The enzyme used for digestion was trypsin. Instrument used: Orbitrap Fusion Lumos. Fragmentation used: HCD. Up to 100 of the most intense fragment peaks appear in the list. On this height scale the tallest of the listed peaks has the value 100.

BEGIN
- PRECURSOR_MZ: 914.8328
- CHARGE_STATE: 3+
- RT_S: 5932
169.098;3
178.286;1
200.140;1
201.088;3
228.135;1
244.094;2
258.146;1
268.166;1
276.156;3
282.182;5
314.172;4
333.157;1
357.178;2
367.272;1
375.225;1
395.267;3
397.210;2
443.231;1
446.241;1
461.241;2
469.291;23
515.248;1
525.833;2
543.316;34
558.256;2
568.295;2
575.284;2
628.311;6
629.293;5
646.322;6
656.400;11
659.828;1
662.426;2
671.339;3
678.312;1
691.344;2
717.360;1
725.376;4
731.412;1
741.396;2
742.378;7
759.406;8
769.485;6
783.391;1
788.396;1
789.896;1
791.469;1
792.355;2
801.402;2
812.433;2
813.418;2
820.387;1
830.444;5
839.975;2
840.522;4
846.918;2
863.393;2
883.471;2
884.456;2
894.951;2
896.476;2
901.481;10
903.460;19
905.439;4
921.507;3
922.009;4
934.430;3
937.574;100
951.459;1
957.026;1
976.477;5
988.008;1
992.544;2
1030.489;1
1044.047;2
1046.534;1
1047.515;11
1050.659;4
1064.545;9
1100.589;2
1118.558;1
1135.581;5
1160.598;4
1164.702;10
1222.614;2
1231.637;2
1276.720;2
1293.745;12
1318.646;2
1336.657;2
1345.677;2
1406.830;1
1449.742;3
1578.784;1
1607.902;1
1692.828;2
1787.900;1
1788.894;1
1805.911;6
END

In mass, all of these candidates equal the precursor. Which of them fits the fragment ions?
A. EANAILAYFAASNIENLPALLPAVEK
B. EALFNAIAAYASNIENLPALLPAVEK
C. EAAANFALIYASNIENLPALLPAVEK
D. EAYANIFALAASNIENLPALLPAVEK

Answer: B

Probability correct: 99%
Identified fragments:
m/z 937.574: y9
m/z 543.316: y5
m/z 469.291: y9^2
m/z 1293.745: y12
m/z 656.400: y6
m/z 1047.515: b10-17
m/z 1164.702: y11
m/z 901.481: b9
m/z 1064.545: b10
m/z 759.406: b7
m/z 742.378: b7-17
m/z 646.322: b6
m/z 1805.911: b17
m/z 628.311: b6-18
m/z 769.485: y7
m/z 830.444: b8
m/z 629.293: b6-17
m/z 282.182: internal LPA
m/z 1135.581: b11
m/z 1050.659: y10
m/z 314.172: b3
m/z 840.522: y8
m/z 922.009: y17^2 iso1
m/z 276.156: y2
m/z 201.088: b2
m/z 395.267: internal LPAL
m/z 1449.742: b14
m/z 169.098: internal PA
m/z 921.507: y17^2
m/z 558.256: b5-17
m/z 884.456: b9-17
m/z 357.178: internal NIE
m/z 741.396: b7-18
m/z 1336.657: b13
m/z 813.418: b8-17
m/z 397.210: internal PAVE
m/z 883.471: b9-18
m/z 244.094: internal EN
m/z 575.284: b5
m/z 525.833: y10^2
m/z 1276.720: y12-17
m/z 461.241: b4
m/z 1222.614: b12
m/z 812.433: b8-18
m/z 1692.828: b16
m/z 992.544: y19^2
m/z 839.975: y16^2
m/z 1318.646: b13-18
m/z 1788.894: b17-17
m/z 268.166: internal PAV
m/z 258.146: y2-18
m/z 375.225: y3
m/z 1406.830: y13
m/z 731.412: a7
m/z 200.140: internal NI-28
m/z 957.026: y18^2
m/z 1118.558: b11-17
m/z 446.241: internal ALFN
m/z 1578.784: b15
m/z 1787.900: b17-18
m/z 443.231: b4-18
m/z 333.157: internal FNA
m/z 1046.534: b10-18
m/z 228.135: internal NI
m/z 1607.902: y15